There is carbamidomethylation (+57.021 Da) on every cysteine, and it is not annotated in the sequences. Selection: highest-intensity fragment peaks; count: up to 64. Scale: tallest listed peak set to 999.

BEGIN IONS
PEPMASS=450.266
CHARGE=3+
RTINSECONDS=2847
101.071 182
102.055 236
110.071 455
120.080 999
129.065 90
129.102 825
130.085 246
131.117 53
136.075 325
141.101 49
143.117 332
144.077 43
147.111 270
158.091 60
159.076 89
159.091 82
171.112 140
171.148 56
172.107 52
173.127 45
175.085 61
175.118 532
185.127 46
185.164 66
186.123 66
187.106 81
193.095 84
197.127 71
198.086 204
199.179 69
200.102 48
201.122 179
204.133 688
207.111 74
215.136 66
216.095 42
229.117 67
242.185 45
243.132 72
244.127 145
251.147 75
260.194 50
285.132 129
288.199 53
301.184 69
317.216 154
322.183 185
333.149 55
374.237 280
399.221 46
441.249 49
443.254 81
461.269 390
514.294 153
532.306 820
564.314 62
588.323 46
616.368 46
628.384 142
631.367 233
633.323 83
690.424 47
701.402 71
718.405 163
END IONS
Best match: LKLESFVASGLGK
Confidence in the match: 0.99
Could also be: n/a
Calculated mass: 1347.7762 Da
Bonds covered: 8 of 12
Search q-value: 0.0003
Protein match: Uncharacterized protein (PTTT1_LOCUS26038, A0A8J9SAE6)
Protein positions: 38-50
Protein's organism: Phaeodactylum tricornutum
Explained peaks: 120.08 -> immonium F | 129.10 -> y1-H2O | 532.31 -> y6 | 204.13 -> y2 | 461.27 -> y5 | 143.12 -> int. VA-CO | 374.24 -> y4 | 147.11 -> y1 | 130.09 -> y1-NH3 | 102.06 -> immonium E | 631.37 -> y7 | 198.09 -> int. ASG-H2O | 718.41 -> b6 | 317.22 -> y3 | 514.29 -> y6-H2O | 171.11 -> int. VA | 159.08 -> int. AS | 443.25 -> y5-H2O | 187.11 -> y2-NH3 | 243.13 -> int. LE | 186.12 -> y2-H2O | 215.14 -> int. LE-CO | 242.19 -> b2 | 216.10 -> int. ASG

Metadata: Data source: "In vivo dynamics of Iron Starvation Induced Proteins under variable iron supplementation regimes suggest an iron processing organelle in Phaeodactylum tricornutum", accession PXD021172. Taxonomy: Phaeodactylum tricornutum. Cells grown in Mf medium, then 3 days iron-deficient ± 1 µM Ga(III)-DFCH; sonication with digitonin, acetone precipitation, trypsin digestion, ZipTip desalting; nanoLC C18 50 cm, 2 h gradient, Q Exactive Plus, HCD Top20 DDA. Proteins were cut into peptides with trypsin. Data were collected on Q Exactive Plus.